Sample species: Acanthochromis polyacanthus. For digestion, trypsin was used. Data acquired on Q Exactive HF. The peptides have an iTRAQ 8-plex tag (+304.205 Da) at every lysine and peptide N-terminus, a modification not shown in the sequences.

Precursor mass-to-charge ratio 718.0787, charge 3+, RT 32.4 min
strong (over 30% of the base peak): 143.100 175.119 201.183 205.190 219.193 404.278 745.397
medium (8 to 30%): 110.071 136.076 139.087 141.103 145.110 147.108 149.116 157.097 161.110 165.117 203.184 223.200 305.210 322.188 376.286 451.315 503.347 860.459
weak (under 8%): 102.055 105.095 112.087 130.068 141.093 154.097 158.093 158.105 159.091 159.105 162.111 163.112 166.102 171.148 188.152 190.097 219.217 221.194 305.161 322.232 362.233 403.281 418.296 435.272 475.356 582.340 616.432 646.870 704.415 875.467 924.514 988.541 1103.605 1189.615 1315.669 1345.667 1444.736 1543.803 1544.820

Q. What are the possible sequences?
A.
1. VVLEDKDYFLFR	99%

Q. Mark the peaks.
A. imm(E) = 102.055, imm(R-NH3) = 112.087, imm(Y) = 136.076, y1-NH3 = 158.093, y1 = 175.119, y2-NH3 = 305.161, intact tag = 305.210, y2 = 322.188, a1 = 376.286, b1 = 404.278, y3 = 435.272, a2 = 475.356, b2 = 503.347, y4 = 582.340, b3 = 616.432, y7²⁺ = 646.870, b7²⁺ = 704.415, y5 = 745.397

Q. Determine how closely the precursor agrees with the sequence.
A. The calculated m/z comes out at 718.0803, for an error of -2.2 ppm.

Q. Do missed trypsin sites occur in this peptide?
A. The peptide has 1, after K6.

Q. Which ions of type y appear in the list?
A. y1, y2, y3, y4, y5 and y7.